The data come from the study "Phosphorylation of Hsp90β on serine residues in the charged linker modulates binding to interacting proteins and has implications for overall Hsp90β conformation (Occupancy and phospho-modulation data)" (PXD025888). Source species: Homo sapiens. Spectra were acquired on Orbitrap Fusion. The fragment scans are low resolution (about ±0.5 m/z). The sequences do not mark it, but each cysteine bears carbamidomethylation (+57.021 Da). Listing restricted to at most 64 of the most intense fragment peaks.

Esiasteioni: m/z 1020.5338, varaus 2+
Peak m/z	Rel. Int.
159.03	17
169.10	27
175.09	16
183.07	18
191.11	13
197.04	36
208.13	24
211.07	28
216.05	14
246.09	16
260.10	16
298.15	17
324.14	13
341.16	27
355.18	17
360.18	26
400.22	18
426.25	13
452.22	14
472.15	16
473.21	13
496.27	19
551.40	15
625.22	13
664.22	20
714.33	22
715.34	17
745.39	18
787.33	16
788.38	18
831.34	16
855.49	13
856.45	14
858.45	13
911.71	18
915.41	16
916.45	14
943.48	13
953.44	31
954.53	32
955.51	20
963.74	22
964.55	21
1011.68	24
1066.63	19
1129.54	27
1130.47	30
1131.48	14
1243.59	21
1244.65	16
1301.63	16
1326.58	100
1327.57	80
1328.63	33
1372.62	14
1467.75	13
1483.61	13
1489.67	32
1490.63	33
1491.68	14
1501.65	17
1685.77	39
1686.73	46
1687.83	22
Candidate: FAK[Label:13C(6)15N(2)]PVYPGQTLQTEMWK[Label:13C(6)15N(2)]
ID confidence: very strong
Alternative assignments: none found
Mods: a heavy SILAC label on K3 and a heavy SILAC label on K17
Chemical formula: C83[13C]12H142N18[15N]4O25S
Theoretical neutral mass: 2039.0521 Da
Share of listed intensity explained: 39%
Protein: Peroxisomal multifunctional enzyme type 2 (HSD17B4, P51659)
Residues: 563-579
Taxon: Homo sapiens
Matched peaks:
1326.58	y11+
1327.57	y11+ M+1
1686.73	y14+ M+1
1685.77	y14+
1490.63	y12+ M+1
1489.67	y12+
341.16	y2+
1011.68	prec-H2O++
714.33	b6+
911.71	y15++
745.39	y12++
159.03	W immonium
355.18	b3+
472.15	y3+
551.40	b5+
452.22	b4+
943.48	y7+
191.11	a2+
324.14	y2-NH3+